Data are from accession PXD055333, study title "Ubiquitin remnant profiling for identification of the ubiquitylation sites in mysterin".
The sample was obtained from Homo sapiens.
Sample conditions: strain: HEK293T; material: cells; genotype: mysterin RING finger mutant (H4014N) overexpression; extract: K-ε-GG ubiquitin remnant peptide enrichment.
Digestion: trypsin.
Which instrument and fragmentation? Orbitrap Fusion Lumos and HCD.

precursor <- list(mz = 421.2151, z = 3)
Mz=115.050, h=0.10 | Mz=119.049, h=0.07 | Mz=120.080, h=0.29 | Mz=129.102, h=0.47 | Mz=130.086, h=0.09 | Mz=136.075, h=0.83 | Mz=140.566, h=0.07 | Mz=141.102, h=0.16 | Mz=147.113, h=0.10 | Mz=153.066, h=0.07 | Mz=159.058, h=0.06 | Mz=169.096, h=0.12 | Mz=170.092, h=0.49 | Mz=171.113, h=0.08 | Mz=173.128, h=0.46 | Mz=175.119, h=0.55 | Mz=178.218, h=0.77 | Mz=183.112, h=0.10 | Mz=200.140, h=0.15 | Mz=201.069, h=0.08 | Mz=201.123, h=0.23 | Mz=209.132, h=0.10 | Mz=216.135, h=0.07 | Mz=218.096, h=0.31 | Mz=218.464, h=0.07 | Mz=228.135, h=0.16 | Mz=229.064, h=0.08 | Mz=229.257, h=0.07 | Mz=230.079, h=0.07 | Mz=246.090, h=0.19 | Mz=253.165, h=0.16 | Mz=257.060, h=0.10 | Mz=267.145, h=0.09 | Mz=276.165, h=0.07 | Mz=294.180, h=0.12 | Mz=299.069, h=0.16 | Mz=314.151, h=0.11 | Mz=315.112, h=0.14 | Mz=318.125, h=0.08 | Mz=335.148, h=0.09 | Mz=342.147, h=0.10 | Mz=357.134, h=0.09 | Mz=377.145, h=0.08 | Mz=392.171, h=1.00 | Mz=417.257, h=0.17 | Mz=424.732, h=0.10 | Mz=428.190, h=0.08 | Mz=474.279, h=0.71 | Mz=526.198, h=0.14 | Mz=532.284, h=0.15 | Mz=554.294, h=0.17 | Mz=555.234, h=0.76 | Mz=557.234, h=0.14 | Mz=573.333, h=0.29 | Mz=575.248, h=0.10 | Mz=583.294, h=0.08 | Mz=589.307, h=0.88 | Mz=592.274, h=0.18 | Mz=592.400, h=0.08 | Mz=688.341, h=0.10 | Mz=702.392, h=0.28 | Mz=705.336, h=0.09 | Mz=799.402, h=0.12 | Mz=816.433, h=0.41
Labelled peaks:
| m/z | ion |
|---|---|
| 175.119 | y1+ +R |
| 417.257 | y2+ +K[+114.0429] |
| 209.132 | y2++ |
| 474.279 | y3+ +G |
| 589.307 | y4+ +D |
| 702.392 | y5+ +I |
| 816.433 | y6+ +N |
| 246.090 | b2+ +NM |
| 799.402 | y6-NH3+ |
| 229.064 | b2-NH3+ |
| 315.112 | b3-H2O+ |
| 428.190 | b4-H2O+ |
| 218.096 | a2+ |
Peptide call: NMSLNIDGK[+114.0429]R
Est. probability: 99%
Mods: a diglycine remnant of ubiquitin on K9
Molecular formula: C50H88N18O18S
Calculated mass: 1260.6245 Da
Precursor error: -0.8 ppm
Explained intensity: 29%
Cleavages seen: 7 of 9
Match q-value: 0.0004
Species: Homo sapiens